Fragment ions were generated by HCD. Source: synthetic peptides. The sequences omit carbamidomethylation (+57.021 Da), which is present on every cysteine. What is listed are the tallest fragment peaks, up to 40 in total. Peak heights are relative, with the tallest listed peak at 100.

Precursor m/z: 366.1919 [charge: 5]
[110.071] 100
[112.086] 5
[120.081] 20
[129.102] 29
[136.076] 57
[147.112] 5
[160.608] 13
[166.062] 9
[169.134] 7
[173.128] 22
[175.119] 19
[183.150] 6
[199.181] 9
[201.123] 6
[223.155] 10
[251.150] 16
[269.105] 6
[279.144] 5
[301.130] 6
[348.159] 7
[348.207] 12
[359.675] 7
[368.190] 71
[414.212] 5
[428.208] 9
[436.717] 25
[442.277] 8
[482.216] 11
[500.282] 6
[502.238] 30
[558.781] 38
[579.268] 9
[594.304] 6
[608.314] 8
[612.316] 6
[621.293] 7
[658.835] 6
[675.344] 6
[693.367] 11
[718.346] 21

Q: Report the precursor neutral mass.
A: From (m/z − 1.00728) × 5 we get 1825.923 Da.

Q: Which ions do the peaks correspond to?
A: 175.12 [y(1)], 482.22 [y(3)], 368.19 [y(5)^2+], 436.72 [y(6)^2+], 502.24 [y(7)^2+], 558.78 [y(8)^2+], 608.31 [y(9)^2+], 658.84 [y(10)^2+], 348.21 [b(3)], 612.32 [b(5)], 621.29 [y(4)-NH3], 718.35 [y(5)-NH3], 359.68 [y(5)-NH3^2+], 428.21 [y(6)-NH3^2+], 594.30 [b(5)-H2O], 693.37 [b(6)-H2O], 183.15 [a(2)], 173.13 [internal TV-CO], 201.12 [internal TV], 223.16 [internal LH-CO], 251.15 [internal LH], 269.11 [internal MH], 301.13 [internal HY], 414.21 [internal LHY], 110.07 [immonium H], 112.09 [immonium R-NH3], 120.08 [immonium F], 136.08 [immonium Y]

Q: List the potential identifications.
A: PLHYTVLMHPRFCR
Posterior probability: 99%

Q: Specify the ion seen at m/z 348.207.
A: For m/z 348.207, the assignment is b(3): the first 3 residues (PLH), charge 1+.